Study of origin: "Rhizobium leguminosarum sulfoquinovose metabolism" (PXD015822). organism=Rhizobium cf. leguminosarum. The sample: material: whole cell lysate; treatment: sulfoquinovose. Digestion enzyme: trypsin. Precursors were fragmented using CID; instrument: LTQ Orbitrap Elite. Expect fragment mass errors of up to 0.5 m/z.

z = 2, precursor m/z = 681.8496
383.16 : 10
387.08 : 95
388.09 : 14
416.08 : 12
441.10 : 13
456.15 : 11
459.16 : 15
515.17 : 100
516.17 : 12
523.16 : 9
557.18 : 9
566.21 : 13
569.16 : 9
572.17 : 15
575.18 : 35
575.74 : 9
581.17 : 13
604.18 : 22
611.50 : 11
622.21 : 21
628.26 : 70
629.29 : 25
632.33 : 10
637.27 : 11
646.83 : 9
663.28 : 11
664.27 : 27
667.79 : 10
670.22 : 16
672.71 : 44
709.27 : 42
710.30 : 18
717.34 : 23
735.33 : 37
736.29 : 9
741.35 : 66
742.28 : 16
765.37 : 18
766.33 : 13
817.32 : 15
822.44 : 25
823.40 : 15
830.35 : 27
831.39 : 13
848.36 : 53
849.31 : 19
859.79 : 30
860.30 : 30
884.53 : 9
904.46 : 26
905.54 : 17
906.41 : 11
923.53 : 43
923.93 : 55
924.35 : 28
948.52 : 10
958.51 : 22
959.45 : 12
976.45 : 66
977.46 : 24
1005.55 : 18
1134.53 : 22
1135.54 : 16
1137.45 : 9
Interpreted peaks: 387.08 y3 +PDR, 515.17 y4 +Q, 628.26 y5 +L, 741.35 y6 +I, 904.46 y7 +Y, 1005.55 y8 +T, 1134.53 y9 +E, 632.33 y10++ +E, 459.16 b4, 622.21 b5 +Y, 735.33 b6 +I, 848.36 b7 +L, 976.45 b8 +Q, 441.10 b4-H2O, 604.18 b5-H2O, 717.34 b6-H2O, 830.35 b7-H2O, 958.51 b8-H2O, 672.71 parent-H2O++, 388.09 y3 M+1, 516.17 y4 M+1, 629.29 y5 M+1, 736.29 b6 M+1, 742.28 y6 M+1, 831.39 b7-H2O M+1, 849.31 b7 M+1, 905.54 y7 M+1, 977.46 b8 M+1, 1135.54 y9 M+1
Candidates:
  VEETYILQPDR [tentative]
  VEETYIIQPDR [tentative]
I/L variants: identical fragment masses.
Neutral mass: 1361.685 Da